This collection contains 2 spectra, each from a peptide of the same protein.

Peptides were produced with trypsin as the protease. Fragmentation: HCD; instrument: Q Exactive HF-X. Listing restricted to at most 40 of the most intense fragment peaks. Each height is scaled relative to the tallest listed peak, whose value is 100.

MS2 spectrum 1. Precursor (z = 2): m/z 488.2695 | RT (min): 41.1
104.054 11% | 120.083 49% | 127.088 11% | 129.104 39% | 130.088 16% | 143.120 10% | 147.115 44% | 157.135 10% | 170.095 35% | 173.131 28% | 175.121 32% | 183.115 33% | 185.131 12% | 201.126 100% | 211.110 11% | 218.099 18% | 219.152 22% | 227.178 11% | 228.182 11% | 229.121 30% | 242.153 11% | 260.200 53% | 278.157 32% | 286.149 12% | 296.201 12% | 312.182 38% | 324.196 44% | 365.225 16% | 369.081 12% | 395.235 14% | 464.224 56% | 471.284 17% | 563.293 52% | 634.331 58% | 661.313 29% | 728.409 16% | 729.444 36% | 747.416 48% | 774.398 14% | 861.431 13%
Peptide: EVLAVGEMK 99%
Fragment matches: 104.054 is imm M, 129.104 is y1-H2O, 130.088 is y1-NH3, 147.115 is y1, 157.135 is internal-LA-CO, 185.131 is internal-LA, 201.126 is a2, 211.110 is b2-H2O, 229.121 is b2, 278.157 is y2, 324.196 is b3-H2O, 395.235 is b4-H2O, 464.224 is y4, 563.293 is y5, 634.331 is y6, 747.416 is y7

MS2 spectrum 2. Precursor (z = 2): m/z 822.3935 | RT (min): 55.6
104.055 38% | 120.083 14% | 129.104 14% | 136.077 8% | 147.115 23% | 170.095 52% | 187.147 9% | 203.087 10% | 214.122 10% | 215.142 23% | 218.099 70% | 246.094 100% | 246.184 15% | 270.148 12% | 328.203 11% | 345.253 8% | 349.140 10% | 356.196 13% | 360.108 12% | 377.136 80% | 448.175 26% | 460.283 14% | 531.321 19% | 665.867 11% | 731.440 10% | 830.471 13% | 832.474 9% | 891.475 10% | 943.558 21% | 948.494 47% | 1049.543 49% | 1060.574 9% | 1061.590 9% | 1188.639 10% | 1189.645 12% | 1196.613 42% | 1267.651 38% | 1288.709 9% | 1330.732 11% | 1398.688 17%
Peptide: NMMAFTGC[+57.0215]SIADVVK 99%
Fragment matches: 104.055 is imm M, 120.083 is imm F, 129.104 is y1-H2O, 147.115 is y1, 203.087 is internal-MA, 218.099 is a2, 246.094 is b2, 246.184 is y2, 345.253 is y3, 349.140 is a3, 360.108 is b3-NH3, 377.136 is b3, 448.175 is b4, 460.283 is y4, 531.321 is y5, 731.440 is y7, 891.475 is y8, 948.494 is y9, 1049.543 is y10, 1196.613 is y11, 1267.651 is y12, 1398.688 is y13

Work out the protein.
N-acetylglucosamine-6-phosphate deacetylase (nagA, A0AAW9JQN7, Carnobacterium maltaromaticum).

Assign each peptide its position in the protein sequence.
EVLAVGEMK (28-36), NMMAFTGCSIADVVK (317-331).

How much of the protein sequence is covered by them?
A total of 24 of 377 residues (6%).